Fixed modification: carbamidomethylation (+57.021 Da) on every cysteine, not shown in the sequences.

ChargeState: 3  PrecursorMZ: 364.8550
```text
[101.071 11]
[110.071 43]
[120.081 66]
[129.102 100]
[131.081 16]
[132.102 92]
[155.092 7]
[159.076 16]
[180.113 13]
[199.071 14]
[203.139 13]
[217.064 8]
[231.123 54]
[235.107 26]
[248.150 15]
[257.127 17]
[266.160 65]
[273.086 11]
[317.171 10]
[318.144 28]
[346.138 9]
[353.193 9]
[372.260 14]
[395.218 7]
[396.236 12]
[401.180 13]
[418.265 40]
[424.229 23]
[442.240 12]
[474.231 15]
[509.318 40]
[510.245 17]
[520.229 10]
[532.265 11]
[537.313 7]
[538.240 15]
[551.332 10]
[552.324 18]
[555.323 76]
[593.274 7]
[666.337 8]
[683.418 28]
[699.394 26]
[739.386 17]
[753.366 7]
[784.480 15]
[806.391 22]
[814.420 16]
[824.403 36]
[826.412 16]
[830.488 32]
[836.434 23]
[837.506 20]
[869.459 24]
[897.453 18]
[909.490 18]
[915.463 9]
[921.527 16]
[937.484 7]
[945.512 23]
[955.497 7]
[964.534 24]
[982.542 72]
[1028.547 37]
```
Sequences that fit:
#1 M(ox)DFKHKSAL	almost certain
Modifications: oxidation on M1
Mass error: -0.2 ppm
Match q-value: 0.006
Protein: Zinc finger and BTB domain-containing protein 6 (ZBTB6, Q15916)
Position in protein: 389-397
Observed mass: 1091.543 Da
Peak labels: 132.102 y1 | 203.139 y2 | 418.265 y4 | 555.323 y5 | 683.418 y6 | 830.488 y7 | 945.512 y8 | 537.313 y5-H2O | 199.071 b2-CH4SO | 346.138 b3-CH4SO | 474.231 b4-CH4SO | 739.386 b6-CH4SO | 897.453 b8-CH4SO | 353.193 int(HKS) | 424.229 int(HKSA) | 110.071 immonium H | 120.081 immonium F

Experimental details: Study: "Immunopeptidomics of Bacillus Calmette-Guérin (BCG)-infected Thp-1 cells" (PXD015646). Experimental condition: organism: Homo sapiens infected with Mycobacterium bovis BCG; strain: THP-1; material: macrophage-like cells (PMA-differentiated); treatment: infection with BCG-GFP; extract: HLA class I-bound peptides (W6/32 immunoprecipitation); fraction: pooled even HPLC fractions. The peptides were not produced by a protease digestion step. The data come from Orbitrap Fusion Lumos.